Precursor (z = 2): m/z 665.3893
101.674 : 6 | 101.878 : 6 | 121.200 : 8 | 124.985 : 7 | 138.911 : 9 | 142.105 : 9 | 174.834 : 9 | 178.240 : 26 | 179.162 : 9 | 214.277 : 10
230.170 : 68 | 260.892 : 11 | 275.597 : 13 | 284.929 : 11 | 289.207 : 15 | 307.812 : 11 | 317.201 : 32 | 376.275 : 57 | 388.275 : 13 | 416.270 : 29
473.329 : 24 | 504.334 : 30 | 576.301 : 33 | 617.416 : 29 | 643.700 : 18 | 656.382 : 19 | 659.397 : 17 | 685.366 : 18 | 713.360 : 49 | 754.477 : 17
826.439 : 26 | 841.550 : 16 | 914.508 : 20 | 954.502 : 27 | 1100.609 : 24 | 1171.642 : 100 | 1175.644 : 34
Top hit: [+229.1629]-SVC[+57.0215]HLQK[+229.1629]
Probability: 99%
Error: +0.0 ppm
Bonds covered: 6 of 6
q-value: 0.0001
Protein: Annexin (ANXA2, A0ABI8A2I2)
Protein's organism: Felis catus
Observed mass: 1328.764 Da
Order not fixed by the main ion series: none
Peak assignments: 230.17 is tag ion, 376.28 is y1, 713.36 is b4, 576.30 is b3, 317.20 is b1, 504.33 is y2, 416.27 is b2, 617.42 is y3, 954.50 is b6, 826.44 is b5, 914.51 is y5, 656.38 is prec-H2O++, 685.37 is a4, 754.48 is y4, 289.21 is a1, 388.28 is a2

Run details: Organism of origin: Felis catus. The enzyme used for digestion was trypsin. Run on Orbitrap Fusion Lumos.